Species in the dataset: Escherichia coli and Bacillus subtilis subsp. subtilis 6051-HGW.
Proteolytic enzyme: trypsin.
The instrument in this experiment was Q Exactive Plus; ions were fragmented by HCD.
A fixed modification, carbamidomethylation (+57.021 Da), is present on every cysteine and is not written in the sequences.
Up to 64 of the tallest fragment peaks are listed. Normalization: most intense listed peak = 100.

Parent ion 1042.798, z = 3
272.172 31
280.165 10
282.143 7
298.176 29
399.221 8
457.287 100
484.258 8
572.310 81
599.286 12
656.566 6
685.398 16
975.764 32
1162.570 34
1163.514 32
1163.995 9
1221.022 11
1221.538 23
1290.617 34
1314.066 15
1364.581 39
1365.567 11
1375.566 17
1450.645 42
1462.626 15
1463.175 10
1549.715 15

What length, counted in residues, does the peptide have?
Length: 27 residues.

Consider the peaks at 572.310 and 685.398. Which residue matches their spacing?
The separation is 113.088, consistent with leucine or isoleucine (L/I) at residue mass 113.084.

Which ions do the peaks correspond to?
- 272.172: y2
- 280.165: int TPV-H2O
- 282.143: b3-H2O
- 298.176: int TPV
- 399.221: b4
- 457.287: y4
- 572.310: y5
- 685.398: y6
- 1162.570: y10
- 1163.514: y20^2
- 1221.022: y21^2
- 1290.617: y12
- 1314.066: y22^2
- 1364.581: y23^2
- 1450.645: y13
- 1462.626: y25^2
- 1549.715: y14

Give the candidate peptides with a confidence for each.
- TTPVTWDMNCLEEVCGACSMVIN[Deamidated]GKPR [very high]

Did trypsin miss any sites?
None.

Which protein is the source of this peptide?
Succinate dehydrogenase iron-sulfur subunit (sdhB, P08066, Bacillus subtilis), residues 55 to 81.

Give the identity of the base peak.
The peak at m/z 457.287 is the ion y4, which here means the last 4 residues (GKPR), charge 1+.

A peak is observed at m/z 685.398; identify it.
The annotation at m/z 685.398 is y6, which stands for the last 6 residues (INGKPR), charge 1+.